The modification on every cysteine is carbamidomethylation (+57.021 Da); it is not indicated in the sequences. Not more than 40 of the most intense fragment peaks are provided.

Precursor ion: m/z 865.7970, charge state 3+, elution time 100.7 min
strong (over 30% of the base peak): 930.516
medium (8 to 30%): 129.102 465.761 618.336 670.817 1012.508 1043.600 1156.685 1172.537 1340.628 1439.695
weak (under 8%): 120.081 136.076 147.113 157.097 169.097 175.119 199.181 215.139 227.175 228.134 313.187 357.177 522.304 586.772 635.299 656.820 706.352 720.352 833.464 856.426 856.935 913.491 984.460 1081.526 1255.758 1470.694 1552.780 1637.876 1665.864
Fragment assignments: 175.12 [y1 +R] | 618.34 [y5] | 833.46 [y7 +SK] | 930.52 [y8 +P] | 465.76 [y8^2] | 1043.60 [y9 +I] | 522.30 [y9^2] | 1156.69 [y10 +L] | 1255.76 [y11 +V] | 157.10 [b2 +GV] | 228.13 [b3 +A] | 357.18 [b4 +E] | 1012.51 [b10] | 1172.54 [b11 +C] | 586.77 [b11^2] | 635.30 [b12^2 +P] | 1340.63 [b13 +A] | 670.82 [b13^2] | 1439.70 [b14 +V] | 720.35 [b14^2] | 1552.78 [b15 +L] | 1665.86 [b16 +I] | 913.49 [y8-NH3] | 129.10 [a2] | 1637.88 [a16] | 169.10 [internal-PA] | 199.18 [internal-LI-CO] | 227.18 [internal-LI] | 313.19 [internal-PSK] | 120.08 [imm F]
Possible sequences: {"GVAEVLRDGDCPAVLIPSKPFAQR": "near certain, 99%"}
PTMs: only the fixed ones
Calculated mass: 2594.3639 Da
Backbone bonds with an ion: 13 of 23
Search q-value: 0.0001
Source protein: Choline transporter-like protein 2 (SLC44A2, A5D7H3)
Observed mass: 2594.369 Da

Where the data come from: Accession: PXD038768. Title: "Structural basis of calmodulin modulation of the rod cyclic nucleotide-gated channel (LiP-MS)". Organism: Bos taurus. The sample: material: rod outer segment membranes. Proteolysis: trypsin. Fragment spectra were generated by HCD and measured on Orbitrap Exploris 480.